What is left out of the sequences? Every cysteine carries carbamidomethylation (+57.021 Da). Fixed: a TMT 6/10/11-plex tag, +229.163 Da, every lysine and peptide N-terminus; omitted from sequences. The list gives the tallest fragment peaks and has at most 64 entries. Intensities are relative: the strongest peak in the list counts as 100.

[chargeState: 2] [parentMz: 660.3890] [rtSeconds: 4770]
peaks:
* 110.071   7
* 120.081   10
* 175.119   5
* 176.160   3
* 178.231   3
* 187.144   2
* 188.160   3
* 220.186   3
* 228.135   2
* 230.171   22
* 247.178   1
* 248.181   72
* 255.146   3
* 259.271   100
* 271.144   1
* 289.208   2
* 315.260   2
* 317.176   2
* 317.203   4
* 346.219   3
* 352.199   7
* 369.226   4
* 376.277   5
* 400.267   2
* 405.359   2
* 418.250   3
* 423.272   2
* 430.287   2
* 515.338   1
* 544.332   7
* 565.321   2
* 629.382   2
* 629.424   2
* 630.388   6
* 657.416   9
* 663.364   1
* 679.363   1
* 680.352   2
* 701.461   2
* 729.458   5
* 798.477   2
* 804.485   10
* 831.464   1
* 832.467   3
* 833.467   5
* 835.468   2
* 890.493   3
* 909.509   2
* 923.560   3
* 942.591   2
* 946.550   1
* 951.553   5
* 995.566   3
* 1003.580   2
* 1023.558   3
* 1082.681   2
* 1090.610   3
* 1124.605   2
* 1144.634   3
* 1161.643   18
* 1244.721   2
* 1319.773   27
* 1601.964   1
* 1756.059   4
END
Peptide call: SINIFFPPR
Confidence in the match: 0.99
Alternatives: none found
Modified residues: only the fixed ones
Share of listed intensity explained: 30%
Bond coverage: 7 of 8
From protein: H2HPP isomerase (bacB, P39639)
Position in protein: 214-222
Species: Bacillus subtilis
Precursor neutral mass: 1318.763 Da
Peak identities: 175.119: y1, 369.226: y3, 663.364: y5, 890.493: y7, 1003.580: y8, 317.203: b1, 430.287: b2, 544.332: b3, 657.416: b4, 804.485: b5, 951.553: b6, 255.146: y2-NH3, 352.199: y3-NH3, 289.208: a1, 629.424: a4, 923.560: a6, 1319.773: prec, 120.081: Imm-F, 230.171: tag ion

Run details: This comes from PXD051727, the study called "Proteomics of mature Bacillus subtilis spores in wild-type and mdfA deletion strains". The specimen is from Bacillus subtilis PY79. Conditions of this sample: strain: PY79; material: mature spores; extract: high pH reversed-phase peptide fraction; fraction: 8. Enzyme: trypsin. Source instrument: Orbitrap Fusion.